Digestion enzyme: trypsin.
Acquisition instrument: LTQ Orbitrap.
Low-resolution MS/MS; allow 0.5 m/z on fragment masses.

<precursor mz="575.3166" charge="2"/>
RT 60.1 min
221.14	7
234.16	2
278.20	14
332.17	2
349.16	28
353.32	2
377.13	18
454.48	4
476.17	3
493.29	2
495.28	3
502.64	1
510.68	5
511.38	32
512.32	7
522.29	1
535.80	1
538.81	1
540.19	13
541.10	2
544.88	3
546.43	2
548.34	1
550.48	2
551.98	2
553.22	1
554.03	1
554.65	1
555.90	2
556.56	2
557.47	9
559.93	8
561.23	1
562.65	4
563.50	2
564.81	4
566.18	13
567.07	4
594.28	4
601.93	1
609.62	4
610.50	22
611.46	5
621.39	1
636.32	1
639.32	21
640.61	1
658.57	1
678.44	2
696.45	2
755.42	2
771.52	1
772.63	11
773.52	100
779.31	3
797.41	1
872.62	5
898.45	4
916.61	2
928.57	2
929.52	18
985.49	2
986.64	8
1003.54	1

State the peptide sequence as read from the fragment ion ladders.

The precursor ion at m/z 575.3166 carries charge 2+, so its neutral mass is 1148.619 Da.

Here is the y series, read from the C-terminus and starting from water plus a proton (19.018):
y(n) 353.32: +334.30 = an open gap
y(n) 454.48: +101.16 = T
y(n) 511.38: +56.90 = G
y(n) 610.50: +99.12 = V
y(n) 773.52: +163.02 = Y
y(n) 872.62: +99.10 = V
y(n) 929.52: +56.90 = G
y(n) 986.64: +57.12 = G
From the end of the y ladder to the whole peptide (MH+): 162.99 = Y

b ions, from the N-terminus, starting at a proton (1.007):
b2 221.14: +220.13 = a gap that may be G + Y (this step gives no order)
b3 278.20: +57.06 = G
b4 377.13: +98.93 = V
b5 540.19: +163.06 = Y
b6 639.32: +99.13 = V
b7 696.45: +57.13 = G
b8 797.41: +100.96 = T
Remaining mass between the last b ion and MH+ - H2O: 334.21 = an open gap

Partial sequence: YGGVYVGT{334.30}.

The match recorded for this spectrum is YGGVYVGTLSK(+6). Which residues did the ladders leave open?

334.30: LSK(+6), 334.231 by calculation
Total: 1148.617 Da calculated, 1148.619 Da from the precursor.

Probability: 99%
Explained peaks: 353.32 = y3; 454.48 = y4; 511.38 = y5; 610.50 = y6; 773.52 = y7; 872.62 = y8; 929.52 = y9; 986.64 = y10; 221.14 = b2; 278.20 = b3; 377.13 = b4; 540.19 = b5; 639.32 = b6; 696.45 = b7; 797.41 = b8; 349.16 = a4; 566.18 = p-H2O^2; 541.10 = b5+i